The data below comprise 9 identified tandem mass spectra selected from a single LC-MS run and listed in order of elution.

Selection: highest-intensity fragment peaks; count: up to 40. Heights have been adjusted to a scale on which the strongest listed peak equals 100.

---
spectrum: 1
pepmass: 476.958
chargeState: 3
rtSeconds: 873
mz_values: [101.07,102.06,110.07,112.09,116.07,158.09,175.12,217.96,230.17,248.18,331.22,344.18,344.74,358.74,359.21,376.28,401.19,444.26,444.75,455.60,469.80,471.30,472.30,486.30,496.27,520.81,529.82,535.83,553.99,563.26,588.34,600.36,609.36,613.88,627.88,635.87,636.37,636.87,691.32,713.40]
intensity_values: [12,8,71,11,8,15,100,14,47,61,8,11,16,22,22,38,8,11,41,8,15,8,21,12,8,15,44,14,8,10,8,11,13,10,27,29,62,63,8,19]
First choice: (tmt)-EK(tmt)PASSPVR
Reliability: confident
Lower-ranked matches: none close
Modifications: a TMT 6/10/11-plex tag on the N-terminus and a TMT 6/10/11-plex tag on K2 | Share of listed intensity explained: 39% | Stretches of unproven order: P3-S5, P7-V8
Annotated peaks: 175.12 (y1); 713.40 (y7); 535.83 (y8(2+)); 359.21 (b1); 358.74 (b2(2+)); 486.30 (b5(2+)); 529.82 (b6(2+)); 627.88 (b8(2+)); 158.09 (y1-NH3); 520.81 (b6-H2O(2+)); 331.22 (a1); 102.06 (immonium E); 112.09 (immonium R-NH3); 230.17 (whole tag)

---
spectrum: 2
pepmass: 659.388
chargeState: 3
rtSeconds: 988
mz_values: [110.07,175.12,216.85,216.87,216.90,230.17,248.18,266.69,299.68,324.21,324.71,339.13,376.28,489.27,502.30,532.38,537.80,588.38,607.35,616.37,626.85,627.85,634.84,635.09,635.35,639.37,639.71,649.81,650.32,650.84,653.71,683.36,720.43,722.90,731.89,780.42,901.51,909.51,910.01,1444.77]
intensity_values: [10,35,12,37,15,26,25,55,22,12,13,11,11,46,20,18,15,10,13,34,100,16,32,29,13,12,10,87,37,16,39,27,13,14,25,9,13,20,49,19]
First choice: (tmt)-EK(tmt)QELQDDK(tmt)R
Reliability: probable
Lower-ranked matches: none close
Modifications: a TMT 6/10/11-plex tag on the N-terminus, a TMT 6/10/11-plex tag on K2 and a TMT 6/10/11-plex tag on K9 | Share of listed intensity explained: 25% | Stretches of unproven order: E1-E4, L5-D7
Annotated peaks: 175.12 (y1); 532.38 (y2); 266.69 (y2(2+)); 324.21 (y3(2+)); 502.30 (y6(2+)); 1444.77 (b8); 722.90 (b8(2+)); 901.51 (b9(2+)); 653.71 (p-NH3(3+)); 230.17 (whole tag)

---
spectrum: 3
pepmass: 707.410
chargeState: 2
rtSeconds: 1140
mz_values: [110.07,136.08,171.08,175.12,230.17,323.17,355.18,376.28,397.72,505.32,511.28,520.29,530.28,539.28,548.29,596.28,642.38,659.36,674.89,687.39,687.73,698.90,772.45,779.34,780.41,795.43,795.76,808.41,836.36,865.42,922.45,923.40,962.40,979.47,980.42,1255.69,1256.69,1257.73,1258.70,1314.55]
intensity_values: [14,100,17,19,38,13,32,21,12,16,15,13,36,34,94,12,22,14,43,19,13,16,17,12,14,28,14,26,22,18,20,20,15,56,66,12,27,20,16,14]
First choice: (tmt)-ESNVLHEK(tmt)
Reliability: probable
Lower-ranked matches: none close
Modifications: a TMT 6/10/11-plex tag on the N-terminus and a TMT 6/10/11-plex tag on K8 | Share of listed intensity explained: 15% | Stretches of unproven order: E1-V4
Annotated peaks: 376.28 (y1); 505.32 (y2); 642.38 (y3); 659.36 (b4); 772.45 (b5); 698.90 (p-NH3(2+)); 110.07 (immonium H); 230.17 (whole tag)

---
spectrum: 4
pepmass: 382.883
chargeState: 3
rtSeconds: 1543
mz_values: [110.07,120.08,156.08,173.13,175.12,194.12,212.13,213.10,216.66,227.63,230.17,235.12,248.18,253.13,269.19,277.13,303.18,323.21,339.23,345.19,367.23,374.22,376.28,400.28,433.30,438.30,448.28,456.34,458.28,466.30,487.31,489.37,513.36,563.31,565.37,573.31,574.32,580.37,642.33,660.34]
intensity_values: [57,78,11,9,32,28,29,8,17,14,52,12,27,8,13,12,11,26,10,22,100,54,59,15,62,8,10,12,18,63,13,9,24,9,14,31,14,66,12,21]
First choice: (tmt)-DIDSLAQR
Reliability: confident
Lower-ranked matches: none close
Modifications: a TMT 6/10/11-plex tag on the N-terminus | Share of listed intensity explained: 22% | Stretches of unproven order: D1-I2
Annotated peaks: 175.12 (y1); 303.18 (y2); 374.22 (y3); 487.31 (y4); 458.28 (b2); 573.31 (b3); 660.34 (b4); 642.33 (b4-H2O); 230.17 (whole tag)

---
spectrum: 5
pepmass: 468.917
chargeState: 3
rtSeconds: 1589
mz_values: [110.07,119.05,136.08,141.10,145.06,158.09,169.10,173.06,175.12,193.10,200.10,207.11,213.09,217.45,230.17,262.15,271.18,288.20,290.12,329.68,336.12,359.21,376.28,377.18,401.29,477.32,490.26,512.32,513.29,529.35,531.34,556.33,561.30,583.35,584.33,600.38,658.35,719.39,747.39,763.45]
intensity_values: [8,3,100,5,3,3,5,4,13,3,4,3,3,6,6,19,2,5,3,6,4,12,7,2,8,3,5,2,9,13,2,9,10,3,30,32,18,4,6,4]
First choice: (tmt)-EPGAYPALDSR
Reliability: confident
Lower-ranked matches: none close
Modifications: a TMT 6/10/11-plex tag on the N-terminus | Share of listed intensity explained: 68% | Stretches of unproven order: P2-G3
Annotated peaks: 175.12 (y1); 262.15 (y2); 377.18 (y3); 490.26 (y4); 561.30 (y5); 658.35 (y6); 329.68 (y6(2+)); 359.21 (b1); 513.29 (b3); 584.33 (b4); 747.39 (b5); 158.09 (y1-NH3); 556.33 (a4); 719.39 (a5); 141.10 (int PA-CO); 169.10 (int PA); 136.08 (immonium Y); 230.17 (whole tag)

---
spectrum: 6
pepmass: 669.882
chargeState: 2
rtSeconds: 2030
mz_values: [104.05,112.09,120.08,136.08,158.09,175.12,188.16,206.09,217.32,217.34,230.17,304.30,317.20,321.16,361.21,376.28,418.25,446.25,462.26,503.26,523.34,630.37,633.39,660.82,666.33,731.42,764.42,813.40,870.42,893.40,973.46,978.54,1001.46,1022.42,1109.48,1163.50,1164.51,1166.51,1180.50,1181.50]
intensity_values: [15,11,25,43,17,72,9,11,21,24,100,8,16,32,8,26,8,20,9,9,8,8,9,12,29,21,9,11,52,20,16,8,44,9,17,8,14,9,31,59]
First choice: (tmt)-MTIMEQK(tmt)
Reliability: probable
Lower-ranked matches: none close
Modifications: a TMT 6/10/11-plex tag on the N-terminus and a TMT 6/10/11-plex tag on K7 | Share of listed intensity explained: 21% | Stretches of unproven order: E5-Q6
Annotated peaks: 376.28 (y1); 633.39 (y3); 764.42 (y4); 978.54 (y6); 361.21 (b1); 462.26 (b2); 104.05 (immonium M); 230.17 (whole tag)

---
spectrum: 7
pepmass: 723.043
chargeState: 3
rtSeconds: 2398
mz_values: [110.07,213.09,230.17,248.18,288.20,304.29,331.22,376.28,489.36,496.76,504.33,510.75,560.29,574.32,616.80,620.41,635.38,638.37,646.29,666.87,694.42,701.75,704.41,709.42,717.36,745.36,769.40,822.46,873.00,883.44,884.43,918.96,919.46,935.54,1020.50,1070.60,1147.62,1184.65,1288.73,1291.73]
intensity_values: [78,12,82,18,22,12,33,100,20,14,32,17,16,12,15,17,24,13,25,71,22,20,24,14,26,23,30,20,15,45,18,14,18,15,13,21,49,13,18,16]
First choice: (tmt)-TPPEDNHPDLSDMLK(tmt)
Reliability: confident
Lower-ranked matches: none close
Modifications: a TMT 6/10/11-plex tag on the N-terminus and a TMT 6/10/11-plex tag on K15 | Share of listed intensity explained: 56% | Stretches of unproven order: P2-D5, P8-D9, S11-D12
Annotated peaks: 376.28 (y1); 489.36 (y2); 620.41 (y3); 822.46 (y5); 935.54 (y6); 1147.62 (y8); 574.32 (y8(2+)); 918.96 (y14(2+)); 331.22 (b1); 769.40 (b5); 883.44 (b6); 1020.50 (b7); 510.75 (b7(2+)); 616.80 (b9(2+)); 717.36 (p-NH3(3+)); 213.09 (int PD); 110.07 (immonium H); 230.17 (whole tag)

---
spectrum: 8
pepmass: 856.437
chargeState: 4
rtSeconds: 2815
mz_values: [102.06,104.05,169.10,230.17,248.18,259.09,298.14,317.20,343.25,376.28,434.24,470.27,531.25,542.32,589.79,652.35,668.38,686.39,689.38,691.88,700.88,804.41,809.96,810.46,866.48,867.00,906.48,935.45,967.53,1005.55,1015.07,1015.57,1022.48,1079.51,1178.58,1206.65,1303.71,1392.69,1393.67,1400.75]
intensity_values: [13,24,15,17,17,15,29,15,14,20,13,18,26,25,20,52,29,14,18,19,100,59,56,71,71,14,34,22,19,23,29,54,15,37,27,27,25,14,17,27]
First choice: (tmt)-SPGAFDMSGVGGSLAESVGSPPPAATPTPTPPTR
Reliability: probable
Lower-ranked matches: none close
Modifications: a TMT 6/10/11-plex tag on the N-terminus | Share of listed intensity explained: 60% | Stretches of unproven order: P2-A4, G11-S20, P23-A25, P27-T28, P29-T30, P31-R34
Annotated peaks: 470.27 (y4); 668.38 (y6); 866.48 (y8); 967.53 (y9); 1206.65 (y12); 1303.71 (y13); 652.35 (y13(2+)); 1400.75 (y14); 700.88 (y14(2+)); 317.20 (b1); 542.32 (b4); 689.38 (b5); 804.41 (b6); 935.45 (b7); 1022.48 (b8); 1079.51 (b9); 1178.58 (b10); 691.88 (y14-H2O(2+)); 169.10 (int PA); 434.24 (int PPPAA); 102.06 (immonium E); 104.05 (immonium M); 230.17 (whole tag)

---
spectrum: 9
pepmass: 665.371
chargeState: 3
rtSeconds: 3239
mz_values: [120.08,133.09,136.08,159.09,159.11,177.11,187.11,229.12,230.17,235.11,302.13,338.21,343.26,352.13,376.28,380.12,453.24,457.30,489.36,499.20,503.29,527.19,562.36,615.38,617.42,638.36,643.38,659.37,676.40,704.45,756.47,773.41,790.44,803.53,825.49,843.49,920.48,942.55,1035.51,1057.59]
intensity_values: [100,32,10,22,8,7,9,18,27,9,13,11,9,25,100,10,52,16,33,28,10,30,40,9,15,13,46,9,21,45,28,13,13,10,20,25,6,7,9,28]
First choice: (tmt)-LNWLSVDFNNWK(tmt)
Reliability: confident
Lower-ranked matches: none close
Modifications: a TMT 6/10/11-plex tag on the N-terminus and a TMT 6/10/11-plex tag on K12 | Share of listed intensity explained: 62% | Stretches of unproven order: none
Annotated peaks: 376.28 (y1); 562.36 (y2); 676.40 (y3); 790.44 (y4); 343.26 (b1); 457.30 (b2); 643.38 (b3); 756.47 (b4); 843.49 (b5); 942.55 (b6); 1057.59 (b7); 773.41 (y4-NH3); 920.48 (y5-NH3); 1035.51 (y6-NH3); 825.49 (b5-H2O); 615.38 (a3); 659.37 (p-H2O(3+)); 159.11 (int SV-CO); 187.11 (int SV); 302.13 (int SVD); 120.08 (immonium F); 159.09 (immonium W); 230.17 (whole tag)

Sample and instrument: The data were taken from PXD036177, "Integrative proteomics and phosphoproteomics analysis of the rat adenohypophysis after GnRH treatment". Sample organism: Rattus norvegicus. Sample conditions: material: adenohypophysis; multiplexed conditions: negative control and GnRH (gonadorelin) treated. Protein cleavage by trypsin. The spectra come from Q Exactive HF, and fragmentation was by HCD.